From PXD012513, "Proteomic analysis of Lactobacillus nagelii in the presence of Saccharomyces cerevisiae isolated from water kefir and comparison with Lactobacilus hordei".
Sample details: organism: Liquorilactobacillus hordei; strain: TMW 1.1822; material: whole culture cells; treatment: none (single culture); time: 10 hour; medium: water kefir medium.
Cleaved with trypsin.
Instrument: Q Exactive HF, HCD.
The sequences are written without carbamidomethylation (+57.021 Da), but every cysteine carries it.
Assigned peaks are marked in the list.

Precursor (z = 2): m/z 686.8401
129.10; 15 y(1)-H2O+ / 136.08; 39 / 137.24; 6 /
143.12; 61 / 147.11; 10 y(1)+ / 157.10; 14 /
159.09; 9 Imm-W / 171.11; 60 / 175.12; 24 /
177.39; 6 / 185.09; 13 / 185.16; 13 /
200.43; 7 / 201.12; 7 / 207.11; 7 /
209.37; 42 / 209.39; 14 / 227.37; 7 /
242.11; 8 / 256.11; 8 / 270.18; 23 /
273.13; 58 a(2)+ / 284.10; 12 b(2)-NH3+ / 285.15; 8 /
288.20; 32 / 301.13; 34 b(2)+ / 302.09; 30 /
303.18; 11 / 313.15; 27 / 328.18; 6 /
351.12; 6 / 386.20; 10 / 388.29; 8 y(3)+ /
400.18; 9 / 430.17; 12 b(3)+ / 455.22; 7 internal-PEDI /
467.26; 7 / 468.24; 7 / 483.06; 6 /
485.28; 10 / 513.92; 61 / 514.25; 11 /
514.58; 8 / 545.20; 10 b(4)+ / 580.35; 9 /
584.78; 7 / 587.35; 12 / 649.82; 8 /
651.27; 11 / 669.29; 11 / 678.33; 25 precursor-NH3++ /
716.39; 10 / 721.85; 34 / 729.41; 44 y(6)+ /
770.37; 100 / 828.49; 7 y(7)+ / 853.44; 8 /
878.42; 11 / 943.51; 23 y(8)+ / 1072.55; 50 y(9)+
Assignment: NWEDVPEDIKK (0.99)
Modified residues: none | Calculated mass: 1371.6670 Da | Precursor mass error: -1.0 ppm | Cleavages seen: 6 of 10 | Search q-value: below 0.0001 | From protein: Fe-S cluster assembly protein SufB (BSQ49_06965, A0A3Q8C9R6) | Protein positions: 93-103 | Measured neutral mass: 1371.666 Da | Residues the ladder does not order: N1-W2, P6-D8, I9-K10